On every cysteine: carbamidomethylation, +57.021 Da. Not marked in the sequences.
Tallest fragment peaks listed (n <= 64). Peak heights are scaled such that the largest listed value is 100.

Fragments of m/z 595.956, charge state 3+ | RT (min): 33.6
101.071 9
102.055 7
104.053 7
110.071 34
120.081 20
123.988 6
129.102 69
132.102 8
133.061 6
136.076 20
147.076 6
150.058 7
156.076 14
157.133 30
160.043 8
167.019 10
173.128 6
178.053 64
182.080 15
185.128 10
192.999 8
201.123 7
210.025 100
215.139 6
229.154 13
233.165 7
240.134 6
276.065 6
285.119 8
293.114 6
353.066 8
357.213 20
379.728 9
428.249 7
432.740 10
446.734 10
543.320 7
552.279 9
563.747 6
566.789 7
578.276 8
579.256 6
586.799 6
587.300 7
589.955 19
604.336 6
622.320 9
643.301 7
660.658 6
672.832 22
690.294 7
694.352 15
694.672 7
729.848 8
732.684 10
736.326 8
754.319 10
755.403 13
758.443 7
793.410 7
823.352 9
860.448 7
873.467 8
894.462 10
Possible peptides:
1. QAGANPN(deam)MQDSKGRTPL (0.85)
2. none of these (0.15)
Elemental formula: C72H120N24O27S; Calculated mass: 1784.8475 Da; Cleavages seen: 8 of 16; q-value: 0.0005; Measured neutral mass: 1784.846 Da; Order not shown by the fragments: Q1-A4, P6-N7, M8-Q9, S11-K12, G13-T15
Marked peaks: y12^2 672.832; prec-H2O^3 589.955; y2 229.154; y7^2 379.728; a1 101.071; y8 873.467; y1 132.102; y13^2 729.848; y10^2 566.789; y7 758.443; immonium M 104.053; y5 543.320

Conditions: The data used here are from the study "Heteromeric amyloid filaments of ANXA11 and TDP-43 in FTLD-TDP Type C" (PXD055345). Sample organism: Homo sapiens. Recorded for this sample: material: prefrontal cortex, sarkosyl-insoluble filament extract; clinical group: FTLD-TDP type C; extract: sarkosyl-insoluble, chymotrypsin digest; fraction: 1. Proteins were digested with chymotrypsin. Fragmentation: HCD; instrument: Q Exactive Plus.